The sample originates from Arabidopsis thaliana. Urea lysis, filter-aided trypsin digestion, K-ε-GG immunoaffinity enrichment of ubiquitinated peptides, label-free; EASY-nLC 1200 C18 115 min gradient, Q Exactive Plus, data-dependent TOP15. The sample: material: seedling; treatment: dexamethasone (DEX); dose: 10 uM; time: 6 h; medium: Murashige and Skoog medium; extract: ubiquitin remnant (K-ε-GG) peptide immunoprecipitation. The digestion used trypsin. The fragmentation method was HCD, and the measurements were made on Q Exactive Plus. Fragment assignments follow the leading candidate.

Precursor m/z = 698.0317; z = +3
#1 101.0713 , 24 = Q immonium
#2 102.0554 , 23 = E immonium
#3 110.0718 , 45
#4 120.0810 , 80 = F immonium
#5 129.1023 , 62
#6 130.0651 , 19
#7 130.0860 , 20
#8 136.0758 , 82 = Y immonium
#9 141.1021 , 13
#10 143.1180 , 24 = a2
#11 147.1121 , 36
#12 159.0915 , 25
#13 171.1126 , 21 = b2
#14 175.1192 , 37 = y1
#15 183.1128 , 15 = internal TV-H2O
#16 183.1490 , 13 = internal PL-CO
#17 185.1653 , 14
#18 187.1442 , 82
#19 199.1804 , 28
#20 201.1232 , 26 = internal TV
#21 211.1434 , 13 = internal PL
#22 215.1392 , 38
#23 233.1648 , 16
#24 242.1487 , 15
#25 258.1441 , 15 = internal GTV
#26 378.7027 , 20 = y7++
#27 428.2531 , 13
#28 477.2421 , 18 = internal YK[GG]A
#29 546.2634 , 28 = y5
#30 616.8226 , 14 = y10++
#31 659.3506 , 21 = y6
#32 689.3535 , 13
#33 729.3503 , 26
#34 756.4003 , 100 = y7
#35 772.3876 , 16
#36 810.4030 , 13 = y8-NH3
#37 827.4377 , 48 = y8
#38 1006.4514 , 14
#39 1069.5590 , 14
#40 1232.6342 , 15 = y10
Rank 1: IGEGVFGTVYK[GG]APLGEQGR [90%]
Modifications: a diglycine remnant of ubiquitin on K11
Molecular formula: C93H146N26O29
Monoisotopic mass: 2091.0749 Da
Mass error: -0.8 ppm
Explained intensity: 56%
Bond coverage: 7 of 18
Observed mass: 2091.073 Da